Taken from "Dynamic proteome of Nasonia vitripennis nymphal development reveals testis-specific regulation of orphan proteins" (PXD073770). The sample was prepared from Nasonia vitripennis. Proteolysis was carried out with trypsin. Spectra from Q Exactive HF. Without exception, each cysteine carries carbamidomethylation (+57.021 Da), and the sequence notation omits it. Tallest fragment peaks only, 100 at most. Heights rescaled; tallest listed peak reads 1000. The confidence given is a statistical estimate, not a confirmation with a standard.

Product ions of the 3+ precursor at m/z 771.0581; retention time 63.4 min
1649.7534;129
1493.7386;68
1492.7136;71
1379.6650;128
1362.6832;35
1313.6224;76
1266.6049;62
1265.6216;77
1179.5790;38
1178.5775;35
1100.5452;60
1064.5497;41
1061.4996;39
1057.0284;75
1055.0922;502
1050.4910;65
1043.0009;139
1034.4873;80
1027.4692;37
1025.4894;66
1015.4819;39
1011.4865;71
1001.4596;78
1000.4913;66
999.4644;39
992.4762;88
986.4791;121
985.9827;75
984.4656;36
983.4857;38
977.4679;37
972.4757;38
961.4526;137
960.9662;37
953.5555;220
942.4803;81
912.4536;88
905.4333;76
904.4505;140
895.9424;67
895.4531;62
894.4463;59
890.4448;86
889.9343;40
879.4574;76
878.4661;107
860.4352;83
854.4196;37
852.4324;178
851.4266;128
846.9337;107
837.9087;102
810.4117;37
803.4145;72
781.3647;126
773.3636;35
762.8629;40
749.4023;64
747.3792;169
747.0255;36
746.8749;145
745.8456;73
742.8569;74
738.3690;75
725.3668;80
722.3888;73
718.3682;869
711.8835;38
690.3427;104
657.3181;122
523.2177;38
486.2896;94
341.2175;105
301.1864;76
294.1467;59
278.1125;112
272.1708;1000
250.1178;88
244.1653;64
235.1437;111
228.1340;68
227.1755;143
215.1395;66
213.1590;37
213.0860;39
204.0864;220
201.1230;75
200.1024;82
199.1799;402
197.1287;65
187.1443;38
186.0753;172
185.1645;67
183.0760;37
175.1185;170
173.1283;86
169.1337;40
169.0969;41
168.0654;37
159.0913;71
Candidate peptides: {"LINYDSILNSNNVEHNVAGPK": "99%"}
Mods: none
Molecular formula: C100H159N29O34
Calculated mass: 2310.1604 Da
Cleavages seen: 14 of 20
Order not shown by the fragments: N12-V13, H15-A18, P20-K21
Identified fragments:
199.1799: a2
227.1755: b2
228.1340: int VAG
244.1653: y2
301.1864: y3
341.2175: b3
690.3427: y13(2+)
722.3888: y7
738.3690: y14-NH3(2+)
746.8749: y14(2+)
747.3792: y14(2+) M+1
803.4145: y15(2+)
846.9337: y16(2+)
851.4266: y8
895.4531: y17-H2O(2+)
895.9424: y17-NH3(2+)
904.4505: y17(2+)
977.4679: y18-NH3(2+)
985.9827: y18(2+)
986.4791: y18(2+) M+1
1025.4894: b19-H2O(2+)
1034.4873: y19-NH3(2+)
1043.0009: y19(2+)
1064.5497: y10
1178.5775: y11
1179.5790: y11 M+1
1265.6216: y12
1379.6650: y13